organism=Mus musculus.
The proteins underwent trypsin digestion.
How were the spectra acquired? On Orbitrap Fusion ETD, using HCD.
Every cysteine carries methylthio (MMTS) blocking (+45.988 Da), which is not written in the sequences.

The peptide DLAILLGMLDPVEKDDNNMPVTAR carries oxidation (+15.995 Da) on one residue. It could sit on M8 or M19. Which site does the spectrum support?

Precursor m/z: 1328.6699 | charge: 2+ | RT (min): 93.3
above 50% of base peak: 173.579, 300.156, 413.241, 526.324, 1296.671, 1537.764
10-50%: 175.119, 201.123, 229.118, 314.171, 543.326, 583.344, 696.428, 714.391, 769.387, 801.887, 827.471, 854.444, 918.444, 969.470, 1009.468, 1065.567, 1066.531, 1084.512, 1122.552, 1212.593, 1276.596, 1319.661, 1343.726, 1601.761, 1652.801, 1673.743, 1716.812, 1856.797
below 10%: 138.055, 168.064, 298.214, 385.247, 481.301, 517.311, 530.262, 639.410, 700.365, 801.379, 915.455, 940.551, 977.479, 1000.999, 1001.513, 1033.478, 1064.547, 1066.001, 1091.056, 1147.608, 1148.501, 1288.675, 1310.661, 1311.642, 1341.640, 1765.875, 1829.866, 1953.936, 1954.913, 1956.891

The evidence from b8 at 827.471, y8 at 918.444 and y14 at 1601.761 fits M19 and not M8. Site = M19; peptide = DLAILLGMLDPVEKDDNNM[Oxidation]PVTAR.

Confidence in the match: very strong
Identified fragments: y1 (175.119), a2 (201.123), b2 (229.118), internal-LAI (298.214), b3 (300.156), a4 (385.247), b4 (413.241), b5 (526.324), y5 (543.326), b6 (639.410), b7 (696.428), y14-CH4SO²⁺ (769.387), y14²⁺ (801.379), y14²⁺ iso1 (801.887), b8 (827.471), y8-CH4SO (854.444), y8 (918.444), b9 (940.551), y9-CH4SO (969.470), y18²⁺ (1009.468), y9 (1033.478), y19²⁺ (1066.001), y20²⁺ (1122.552), y10 (1148.501), y11-CH4SO (1212.593), y11 (1276.596), p-CH4SO²⁺ (1296.671), p-H2O²⁺ (1319.661), y12-CH4SO (1341.640), y14-CH4SO (1537.764), y14 (1601.761), y15 (1716.812), y16-CH4SO (1765.875), y16 (1829.866), y18-CH4SO (1953.936)